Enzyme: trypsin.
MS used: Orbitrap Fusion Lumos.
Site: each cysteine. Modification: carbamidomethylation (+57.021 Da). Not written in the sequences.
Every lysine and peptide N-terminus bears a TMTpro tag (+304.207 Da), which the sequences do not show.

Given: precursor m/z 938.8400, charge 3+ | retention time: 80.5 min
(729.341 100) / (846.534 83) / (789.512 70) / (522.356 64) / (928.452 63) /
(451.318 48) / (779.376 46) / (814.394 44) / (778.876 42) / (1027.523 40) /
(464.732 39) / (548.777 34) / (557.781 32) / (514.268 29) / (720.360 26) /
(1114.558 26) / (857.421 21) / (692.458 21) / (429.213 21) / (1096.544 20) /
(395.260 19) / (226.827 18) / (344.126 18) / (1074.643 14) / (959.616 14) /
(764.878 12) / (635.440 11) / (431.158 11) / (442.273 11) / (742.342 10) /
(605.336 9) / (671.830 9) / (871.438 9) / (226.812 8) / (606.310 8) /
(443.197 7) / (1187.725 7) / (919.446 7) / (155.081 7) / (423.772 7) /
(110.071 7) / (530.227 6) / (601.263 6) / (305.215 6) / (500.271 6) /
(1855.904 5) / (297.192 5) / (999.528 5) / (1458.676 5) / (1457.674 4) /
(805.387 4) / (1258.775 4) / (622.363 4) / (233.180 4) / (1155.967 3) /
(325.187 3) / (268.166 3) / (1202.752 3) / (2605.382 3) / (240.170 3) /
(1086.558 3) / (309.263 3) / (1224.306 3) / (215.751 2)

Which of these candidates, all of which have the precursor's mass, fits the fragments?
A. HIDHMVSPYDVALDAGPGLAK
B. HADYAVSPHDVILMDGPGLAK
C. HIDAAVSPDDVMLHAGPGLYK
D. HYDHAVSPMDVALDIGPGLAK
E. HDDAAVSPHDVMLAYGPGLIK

D, peptide HYDHAVSPMDVALDIGPGLAK.

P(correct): 0.99
Ion assignments:
451.32  y1+
522.36  y2+
635.44  y3+
692.46  y4+
789.51  y5+
395.26  y5++
846.53  y6+
423.77  y6++
959.62  y7+
1074.64  y8+
1187.73  y9+
1258.78  y10+
442.27  b1+
605.34  b2+
720.36  b3+
857.42  b4+
429.21  b4++
928.45  b5+
464.73  b5++
1027.52  b6+
514.27  b6++
1114.56  b7+
557.78  b7++
606.31  b8++
671.83  b9++
1457.67  b10+
729.34  b10++
778.88  b11++
814.39  b12++
1855.90  b14+
1096.54  b7-H2O+
548.78  b7-H2O++
805.39  b12-H2O++
919.45  b14-H2O++
999.53  a6+
1086.56  a7+
155.08  int. GP
268.17  int. IGP
325.19  int. IGPG
344.13  int. PMD
431.16  int. SPMD
443.20  int. PMDV
110.07  imm H
305.22  intact tag
779.38  b11++ isotope
1458.68  b10+ isotope